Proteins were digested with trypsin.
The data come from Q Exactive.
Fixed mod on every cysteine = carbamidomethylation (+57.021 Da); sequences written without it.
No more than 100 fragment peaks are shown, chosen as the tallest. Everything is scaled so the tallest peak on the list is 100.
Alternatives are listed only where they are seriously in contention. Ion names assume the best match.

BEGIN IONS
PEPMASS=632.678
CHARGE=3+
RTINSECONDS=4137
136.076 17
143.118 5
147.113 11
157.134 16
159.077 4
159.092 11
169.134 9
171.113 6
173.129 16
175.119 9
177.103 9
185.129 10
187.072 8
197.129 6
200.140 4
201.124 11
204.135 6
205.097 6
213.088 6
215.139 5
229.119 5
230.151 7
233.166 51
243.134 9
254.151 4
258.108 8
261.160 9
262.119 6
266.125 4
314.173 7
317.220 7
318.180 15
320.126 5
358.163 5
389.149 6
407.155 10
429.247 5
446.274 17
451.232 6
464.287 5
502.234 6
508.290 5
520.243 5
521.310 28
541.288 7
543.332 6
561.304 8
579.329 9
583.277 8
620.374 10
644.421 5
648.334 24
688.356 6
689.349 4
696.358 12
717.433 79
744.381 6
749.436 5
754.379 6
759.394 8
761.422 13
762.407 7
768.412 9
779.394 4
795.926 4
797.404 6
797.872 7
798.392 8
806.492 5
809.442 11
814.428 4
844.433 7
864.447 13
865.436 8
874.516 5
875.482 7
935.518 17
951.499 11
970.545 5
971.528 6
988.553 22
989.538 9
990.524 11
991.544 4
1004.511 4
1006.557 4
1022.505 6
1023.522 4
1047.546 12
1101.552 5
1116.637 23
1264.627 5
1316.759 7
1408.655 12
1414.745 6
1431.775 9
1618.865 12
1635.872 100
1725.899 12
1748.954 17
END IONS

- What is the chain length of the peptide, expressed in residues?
  Residues: 17.

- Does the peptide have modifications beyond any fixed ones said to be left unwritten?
  No, there is none to report.

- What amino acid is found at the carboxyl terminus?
  Lysine, i.e. K.

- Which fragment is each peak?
  147.11 y1 +K | 204.14 y2 +G | 446.27 y4 +KN | 561.30 y5 +D | 648.33 y6 +S | 761.42 y7 +L | 874.52 y8 +L | 988.55 y9 +N | 1116.64 y10 +K | 1316.76 y12 +SI | 1431.78 y13 +D | 1635.87 y15 +GF | 1748.95 y16 +L | 261.16 b2 +FL | 318.18 b3 +G | 429.25 y4-NH3 | 744.38 y7-NH3 | 970.55 y9-H2O | 971.53 y9-NH3 | 1414.75 y13-NH3 | 1618.87 y15-NH3 | 809.44 y15-H2O++ | 1004.51 b9-H2O | 233.17 a2 | 320.13 internal-GFD | 407.16 internal-GFDS

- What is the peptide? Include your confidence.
  FLGFDSIKNLLSDKNGK
Estimated probability: 99%
Further peaks fit a co-eluting peptide: FRQELTSLADVYINDAFGTAHR (4+), giving 175.12 y1 | 541.29 y5 | 688.36 y6 | 759.39 y7 | 1101.55 y10